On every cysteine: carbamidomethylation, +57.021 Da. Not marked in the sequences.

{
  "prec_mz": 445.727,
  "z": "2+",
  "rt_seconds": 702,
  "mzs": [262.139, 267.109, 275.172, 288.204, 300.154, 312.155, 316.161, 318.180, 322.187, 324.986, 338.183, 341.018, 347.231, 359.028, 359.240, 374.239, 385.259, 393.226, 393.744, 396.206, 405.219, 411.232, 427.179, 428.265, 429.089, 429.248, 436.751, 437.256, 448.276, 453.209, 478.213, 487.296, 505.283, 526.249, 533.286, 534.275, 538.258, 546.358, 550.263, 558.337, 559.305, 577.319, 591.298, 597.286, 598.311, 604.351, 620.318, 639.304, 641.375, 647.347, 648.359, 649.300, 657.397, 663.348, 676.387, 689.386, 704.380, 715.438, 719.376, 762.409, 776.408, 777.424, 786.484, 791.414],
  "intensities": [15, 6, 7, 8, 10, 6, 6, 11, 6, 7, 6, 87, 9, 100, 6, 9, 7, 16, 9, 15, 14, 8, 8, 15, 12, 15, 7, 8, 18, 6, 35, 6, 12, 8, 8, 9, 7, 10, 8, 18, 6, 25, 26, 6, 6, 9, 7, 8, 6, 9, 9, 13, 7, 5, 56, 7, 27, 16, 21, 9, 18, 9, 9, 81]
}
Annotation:
- 262.139: y2
- 300.154: b3
- 478.213: y4
- 591.298: y5
- 704.380: y6
Best match: GELISEDK, very likely, 90%
Modified residues: none
Molecular formula: C37H63N9O16
Explained intensity: 12%
Bonds covered: 4 of 7
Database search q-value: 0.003
Source protein: DNA-directed RNA polymerase subunit beta' (rpoC, Q1D7U2)
Position in protein: 157-164
Protein's organism: Myxococcus xanthus
Neutral mass: 889.439 Da
Order not fixed by the main ion series: G1-E2, S5-E6, D7-K8
Probably co-isolated: ATDVMVAGK [z=2] - y3 275.172, y4 374.239, y5 505.283, y6 604.351, y7 719.376

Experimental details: Organism(s): Myxococcus xanthus. The sample: material: cells; treatment: biotin 100 µM and cephalexin 35 µg/ml; time: 4 h; medium: 1% CTT liquid medium; extract: streptavidin enrichment of biotinylated proteins, on-bead tryptic digest. The proteins underwent trypsin digestion. Fragment spectra were generated by HCD and measured on Orbitrap Exploris 480.